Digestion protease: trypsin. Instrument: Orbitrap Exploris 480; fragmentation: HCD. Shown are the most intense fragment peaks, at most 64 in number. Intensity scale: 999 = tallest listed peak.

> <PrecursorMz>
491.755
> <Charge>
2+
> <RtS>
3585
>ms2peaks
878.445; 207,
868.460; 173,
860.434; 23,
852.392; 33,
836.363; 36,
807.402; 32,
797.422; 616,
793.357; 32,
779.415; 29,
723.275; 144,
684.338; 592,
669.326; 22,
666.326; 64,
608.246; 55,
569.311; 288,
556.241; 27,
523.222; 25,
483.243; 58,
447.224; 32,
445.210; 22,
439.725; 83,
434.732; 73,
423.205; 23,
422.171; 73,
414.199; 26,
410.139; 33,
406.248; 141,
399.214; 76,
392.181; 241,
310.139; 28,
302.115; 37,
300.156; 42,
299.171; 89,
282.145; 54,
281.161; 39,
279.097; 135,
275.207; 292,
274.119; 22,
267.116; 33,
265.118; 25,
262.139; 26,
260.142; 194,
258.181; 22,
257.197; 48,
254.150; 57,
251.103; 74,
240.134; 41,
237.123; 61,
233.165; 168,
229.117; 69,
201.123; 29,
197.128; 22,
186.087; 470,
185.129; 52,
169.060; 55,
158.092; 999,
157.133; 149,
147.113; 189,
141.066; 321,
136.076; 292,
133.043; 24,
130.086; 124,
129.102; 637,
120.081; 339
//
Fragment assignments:
147.113,y1
275.207,y2
406.248,y3
569.311,y4
684.338,y5
797.422,y6
399.214,y6++
868.460,y7
434.732,y7++
186.087,b2
299.171,b3
414.199,b4
129.102,y1-H2O
130.086,y1-NH3
257.197,y2-H2O
258.181,y2-NH3
666.326,y5-H2O
779.415,y6-H2O
169.060,b2-NH3
281.161,b3-H2O
282.145,b3-NH3
158.092,a2
483.243,prec-NH3++
157.133,int. AL-CO
185.129,int. AL
201.123,int. LD-CO
229.117,int. LD
251.103,int. DY-CO
260.142,int. MK
279.097,int. DY
300.156,int. ALD
392.181,int. LDY
410.139,int. DYM
423.205,int. YMK
523.222,int. LDYM
136.076,immonium Y
Proposed peptides:
1. NALDYMKK - 99%
Chemical formula: C43H71N11O13S
Calculated mass: 981.4954 Da
Cleavages seen: 7 of 7
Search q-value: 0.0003
Precursor neutral mass: 981.495 Da
Order not fixed by the main ion series: none